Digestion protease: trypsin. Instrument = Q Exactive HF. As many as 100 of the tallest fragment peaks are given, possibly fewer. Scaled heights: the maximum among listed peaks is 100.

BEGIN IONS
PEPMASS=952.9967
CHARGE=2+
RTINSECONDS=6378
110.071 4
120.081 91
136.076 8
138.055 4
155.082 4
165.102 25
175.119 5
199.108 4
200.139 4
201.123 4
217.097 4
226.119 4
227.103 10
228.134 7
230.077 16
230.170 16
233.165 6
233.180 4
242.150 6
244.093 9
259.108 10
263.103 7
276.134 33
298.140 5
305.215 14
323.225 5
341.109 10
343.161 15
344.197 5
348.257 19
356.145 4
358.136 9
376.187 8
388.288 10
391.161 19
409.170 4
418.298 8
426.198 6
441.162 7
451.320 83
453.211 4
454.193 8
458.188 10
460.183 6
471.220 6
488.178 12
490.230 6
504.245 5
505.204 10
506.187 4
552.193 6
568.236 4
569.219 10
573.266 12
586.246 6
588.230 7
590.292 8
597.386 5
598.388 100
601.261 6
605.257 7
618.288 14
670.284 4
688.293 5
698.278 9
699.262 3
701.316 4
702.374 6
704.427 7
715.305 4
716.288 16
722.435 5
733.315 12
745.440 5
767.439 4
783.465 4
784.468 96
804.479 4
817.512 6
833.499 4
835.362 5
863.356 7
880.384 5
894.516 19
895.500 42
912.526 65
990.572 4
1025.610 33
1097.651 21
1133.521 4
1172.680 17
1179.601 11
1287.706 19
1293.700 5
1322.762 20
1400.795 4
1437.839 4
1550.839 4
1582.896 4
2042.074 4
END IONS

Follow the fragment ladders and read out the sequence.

The neutral mass is 1903.979 Da for the 2+ precursor at m/z 952.9967.

y series, read from the C-terminus, starting from water plus a proton (19.018):
y1 451.320: +432.302 = K(+304.21)
y2 598.388: +147.068 = F
y3 784.468: +186.080 = W
y4 912.526: +128.058 = Q
y5 1025.610: +113.084 = L/I
y6 1172.680: +147.070 = F
y7 1287.706: +115.026 = D
y8 1400.795: +113.089 = L/I
Remainder from the last y ion to MH+: 504.19 = an unassigned stretch

Starting from a proton (1.007), the b series reads from the N-terminus:
b2 276.134: +275.127 = tentatively F + Q, order unknown
b3 391.161: +115.027 = D
b4 505.204: +114.043 = N
b5 618.288: +113.084 = L/I
b6 733.315: +115.027 = D
b7 880.384: +147.069 = F

The steps fix (275.127 Da)DNLDFLQWFK[TMTpro], where a mass stands for residues that they leave open. L stands for leucine or isoleucine, which have the same mass.

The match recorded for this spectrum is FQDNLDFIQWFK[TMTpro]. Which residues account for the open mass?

275.127 = FQ (calculated 275.127)
Whole peptide: calculated 1903.979 Da, measured 1903.979.

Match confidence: 99%
Matched peaks:
451.320 → y1
598.388 → y2
784.468 → y3
912.526 → y4
1025.610 → y5
1172.680 → y6
1287.706 → y7
1400.795 → y8
276.134 → b2
391.161 → b3
505.204 → b4
618.288 → b5
733.315 → b6
880.384 → b7
767.439 → y3-NH3
894.516 → y4-H2O
895.500 → y4-NH3
259.108 → b2-NH3
488.178 → b4-NH3
601.261 → b5-NH3
715.305 → b6-H2O
716.288 → b6-NH3
863.356 → b7-NH3
590.292 → a5
200.139 → internal-NL-CO
228.134 → internal-NL
230.077 → internal-DN
242.150 → internal-IQ
244.093 → internal-QD
263.103 → internal-DF
343.161 → internal-DNL
358.136 → internal-QDN
376.187 → internal-LDF
458.188 → internal-DNLD
471.220 → internal-QDNL
490.230 → internal-NLDF
504.245 → internal-DFIQ
120.081 → Imm-F
305.215 → intact tag